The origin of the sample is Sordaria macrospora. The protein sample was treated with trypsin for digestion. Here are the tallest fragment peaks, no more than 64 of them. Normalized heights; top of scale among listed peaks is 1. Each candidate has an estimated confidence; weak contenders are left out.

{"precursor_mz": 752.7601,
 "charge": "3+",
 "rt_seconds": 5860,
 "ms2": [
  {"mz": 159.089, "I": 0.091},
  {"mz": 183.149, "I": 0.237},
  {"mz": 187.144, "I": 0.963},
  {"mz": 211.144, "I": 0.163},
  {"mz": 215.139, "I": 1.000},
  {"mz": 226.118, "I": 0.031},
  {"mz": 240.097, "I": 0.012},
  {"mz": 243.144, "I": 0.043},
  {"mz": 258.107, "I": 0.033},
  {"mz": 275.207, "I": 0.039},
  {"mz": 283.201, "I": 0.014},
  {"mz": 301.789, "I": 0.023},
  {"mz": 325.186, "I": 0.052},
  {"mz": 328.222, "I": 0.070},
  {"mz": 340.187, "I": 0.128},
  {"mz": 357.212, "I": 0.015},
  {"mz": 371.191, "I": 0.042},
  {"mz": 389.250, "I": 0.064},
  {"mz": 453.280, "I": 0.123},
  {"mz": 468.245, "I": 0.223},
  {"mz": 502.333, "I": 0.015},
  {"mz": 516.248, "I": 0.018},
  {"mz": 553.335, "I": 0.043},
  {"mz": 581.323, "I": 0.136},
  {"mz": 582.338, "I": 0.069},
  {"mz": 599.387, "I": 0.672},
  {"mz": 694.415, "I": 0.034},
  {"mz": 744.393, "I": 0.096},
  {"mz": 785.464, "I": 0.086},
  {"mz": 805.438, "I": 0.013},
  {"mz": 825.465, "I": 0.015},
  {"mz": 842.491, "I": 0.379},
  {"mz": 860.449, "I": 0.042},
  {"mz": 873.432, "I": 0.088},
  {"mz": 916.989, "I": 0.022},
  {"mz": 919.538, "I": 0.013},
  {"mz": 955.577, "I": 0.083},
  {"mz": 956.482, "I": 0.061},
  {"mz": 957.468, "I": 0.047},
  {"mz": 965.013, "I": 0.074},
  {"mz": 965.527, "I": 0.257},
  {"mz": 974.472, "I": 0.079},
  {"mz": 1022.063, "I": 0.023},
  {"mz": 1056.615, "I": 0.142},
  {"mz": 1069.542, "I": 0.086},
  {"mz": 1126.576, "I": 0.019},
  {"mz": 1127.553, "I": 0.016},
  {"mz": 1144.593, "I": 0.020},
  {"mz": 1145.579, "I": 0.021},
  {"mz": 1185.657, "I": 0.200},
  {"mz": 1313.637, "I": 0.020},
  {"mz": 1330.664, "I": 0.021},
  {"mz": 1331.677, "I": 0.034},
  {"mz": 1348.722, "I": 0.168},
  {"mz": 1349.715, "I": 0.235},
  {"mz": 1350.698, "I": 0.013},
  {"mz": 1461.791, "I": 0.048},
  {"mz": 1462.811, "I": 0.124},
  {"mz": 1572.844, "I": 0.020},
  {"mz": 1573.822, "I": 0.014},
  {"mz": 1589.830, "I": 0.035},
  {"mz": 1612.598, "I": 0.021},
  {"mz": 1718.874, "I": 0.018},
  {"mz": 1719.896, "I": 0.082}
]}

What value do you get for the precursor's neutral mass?
2255.258 Da [(m/z − 1.00728) × 3].

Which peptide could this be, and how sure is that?
TLIPIEQLYETIGWPLNKK [99%]

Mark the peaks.
ion	m/z
imm W	159.089
internal-IP-CO	183.149
a2	187.144
internal-IP	211.144
b2	215.139
internal-EQ-H2O	240.097
internal-NK	243.144
internal-EQ	258.107
y2	275.207
internal-PLN	325.186
b3	328.222
internal-PIE	340.187
internal-IEQ	371.191
y3	389.250
internal-PLNK	453.280
internal-PIEQ	468.245
y4	502.333
y5	599.387
internal-PIEQLY	744.393
y6	785.464
y7-NH3	825.465
y7	842.491
y8	955.577
y9	1056.615
y10	1185.657
y11	1348.722
y11 iso1	1349.715
y12	1461.791
y13-NH3	1572.844